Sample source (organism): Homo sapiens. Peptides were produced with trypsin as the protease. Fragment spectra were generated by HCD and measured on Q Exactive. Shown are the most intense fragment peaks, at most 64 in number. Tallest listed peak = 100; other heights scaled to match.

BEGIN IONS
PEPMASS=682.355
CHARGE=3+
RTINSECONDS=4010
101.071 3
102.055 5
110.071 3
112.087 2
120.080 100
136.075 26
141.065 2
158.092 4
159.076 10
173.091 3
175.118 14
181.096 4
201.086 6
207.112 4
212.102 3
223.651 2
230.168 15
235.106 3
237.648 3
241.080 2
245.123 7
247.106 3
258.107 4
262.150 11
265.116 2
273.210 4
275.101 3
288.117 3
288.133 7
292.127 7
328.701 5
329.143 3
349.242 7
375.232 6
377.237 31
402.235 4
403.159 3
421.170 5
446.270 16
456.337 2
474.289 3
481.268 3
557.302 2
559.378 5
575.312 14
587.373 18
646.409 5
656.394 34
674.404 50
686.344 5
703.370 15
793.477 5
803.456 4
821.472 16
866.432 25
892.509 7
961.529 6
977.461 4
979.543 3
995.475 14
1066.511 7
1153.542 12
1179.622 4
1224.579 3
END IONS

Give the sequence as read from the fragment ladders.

Neutral mass 2044.043 Da (precursor m/z 682.355, 3+).

y ions read from the C-terminal end; the starting point is water plus a proton (19.018):
y1 175.118: +156.100 = R
y2 262.150: +87.032 = S
y3 375.232: +113.082 = L/I
y4 446.270: +71.038 = A
y5 575.312: +129.042 = E
y6 703.370: +128.058 = Q
y7 866.432: +163.062 = Y
y8 995.475: +129.043 = E
y9 1066.511: +71.036 = A
y10 1153.542: +87.031 = S
y11 1224.579: +71.037 = A
MH+ - last y ion: 820.47 = unidentified residues

In the b series, reading runs from the N-terminus and begins at a proton (1.007):
b1 377.237: +376.230 = F with the terminal +229.16
b2 474.289: +97.052 = P
b3 587.373: +113.084 = L/I
b4 674.404: +87.031 = S
b5 821.472: +147.068 = F
b6 892.509: +71.037 = A
b7 979.543: +87.034 = S
b9 1179.622: +200.079 = possibly A + E

The matched peptide reads (+229.16)-FPLSFASAEYQEALSR and has a calculated mass of 2044.047 Da. Telling L from I takes more than these masses.

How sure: 0.99
Peak identities: {"101.071": "immonium Q", "102.055": "immonium E", "112.087": "immonium R-NH3", "120.080": "immonium F", "136.075": "immonium Y", "141.065": "internal AS-H2O", "158.092": "y1-NH3", "159.076": "internal AS", "173.091": "internal AE-CO", "175.118": "y1", "201.086": "internal AE", "207.112": "internal SF-CO", "230.168": "cleaved tag", "235.106": "internal SF", "245.123": "y2-NH3", "258.107": "internal QE", "262.150": "y2", "288.117": "internal SAE", "292.127": "internal YQ", "329.143": "internal QEA", "349.242": "a1", "375.232": "y3", "377.237": "b1", "403.159": "internal EYQ-H2O", "421.170": "internal EYQ", "446.270": "y4", "474.289": "b2", "557.302": "y5-H2O", "559.378": "a3", "575.312": "y5", "587.373": "b3", "646.409": "a4", "656.394": "b4-H2O", "674.404": "b4", "686.344": "y6-NH3", "703.370": "y6", "793.477": "a5", "803.456": "b5-H2O", "821.472": "b5", "866.432": "y7", "892.509": "b6", "961.529": "b7-H2O", "977.461": "y8-H2O", "979.543": "b7", "995.475": "y8", "1066.511": "y9", "1153.542": "y10", "1179.622": "b9", "1224.579": "y11"}